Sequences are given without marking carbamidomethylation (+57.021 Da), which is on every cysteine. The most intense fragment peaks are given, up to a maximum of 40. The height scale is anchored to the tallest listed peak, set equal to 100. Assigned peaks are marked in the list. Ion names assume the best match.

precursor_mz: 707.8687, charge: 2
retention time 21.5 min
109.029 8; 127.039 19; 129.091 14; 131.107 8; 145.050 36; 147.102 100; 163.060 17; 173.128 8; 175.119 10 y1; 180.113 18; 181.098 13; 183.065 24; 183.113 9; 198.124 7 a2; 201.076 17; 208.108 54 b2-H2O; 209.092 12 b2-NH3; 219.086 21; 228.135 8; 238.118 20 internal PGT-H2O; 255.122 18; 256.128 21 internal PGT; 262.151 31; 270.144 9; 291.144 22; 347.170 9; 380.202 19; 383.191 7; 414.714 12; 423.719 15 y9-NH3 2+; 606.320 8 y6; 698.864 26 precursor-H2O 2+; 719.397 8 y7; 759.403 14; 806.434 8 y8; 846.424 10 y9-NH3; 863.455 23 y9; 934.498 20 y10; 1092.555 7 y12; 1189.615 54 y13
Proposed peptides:
* QPPGTAGSLATASTR (prob. 99%)
Modified residues: none | Formula: C58H99N19O22 | Calculated mass: 1413.7212 Da | Mass error: +1.2 ppm | Bonds covered: 8 of 14 | Protein match: IQCH-like ATP-grasp domain-containing protein (CHLRE_10g440950v5, A0A2K3DAH7) | Protein's organism: Chlamydomonas reinhardtii | Neutral mass: 1413.723 Da | Stretches of unproven order: Q1-P2, G4-T5, A10-T14

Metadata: The sample originates from Chlamydomonas reinhardtii. Sample conditions: strain: 21gr (CC-1690, mt+); genotype: wild type; material: cilia. Enzyme: trypsin. The mass spectrometer used was Q Exactive HF, with HCD as the fragmentation method.